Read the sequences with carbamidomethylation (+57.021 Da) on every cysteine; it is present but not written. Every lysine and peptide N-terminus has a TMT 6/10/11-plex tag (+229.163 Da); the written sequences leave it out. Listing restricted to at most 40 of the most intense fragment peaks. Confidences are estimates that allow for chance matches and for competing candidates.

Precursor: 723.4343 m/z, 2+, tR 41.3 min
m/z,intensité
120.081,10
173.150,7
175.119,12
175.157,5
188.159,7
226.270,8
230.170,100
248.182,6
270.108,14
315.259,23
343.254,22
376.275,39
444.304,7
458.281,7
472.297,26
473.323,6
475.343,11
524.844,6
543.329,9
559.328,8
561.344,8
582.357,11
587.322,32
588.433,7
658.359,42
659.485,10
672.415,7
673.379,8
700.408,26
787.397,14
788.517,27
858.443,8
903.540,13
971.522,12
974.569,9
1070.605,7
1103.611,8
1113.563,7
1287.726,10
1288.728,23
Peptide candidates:
  IEAN(deam)EALVK - 0.99
Theoretical neutral mass: 1444.8543 Da
Error: -0.2 ppm
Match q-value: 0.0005
Taxon: Homo sapiens
Order not fixed by the main ion series: none
Peak identities: 230.170 = whole tag | 315.259 = a1 | 343.254 = b1 | 376.275 = y1 | 444.304 = a2 | 472.297 = b2 | 475.343 = y2 | 543.329 = b3 | 588.433 = y3 | 658.359 = b4 | 787.397 = b5 | 788.517 = y5 | 858.443 = b6 | 903.540 = y6 | 971.522 = b7 | 974.569 = y7 | 1070.605 = b8 | 1103.611 = y8

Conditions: The sample under study is from Homo sapiens. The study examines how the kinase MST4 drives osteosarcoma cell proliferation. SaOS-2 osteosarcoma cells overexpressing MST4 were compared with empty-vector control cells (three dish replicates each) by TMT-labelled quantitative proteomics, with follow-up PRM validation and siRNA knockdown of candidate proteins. Sample conditions: strain: SaOS-2; material: osteosarcoma cells; tmt mix: MST4 overexpression and empty vector control, three replicates each. The sample was digested using trypsin. Measured on Orbitrap Fusion (HCD).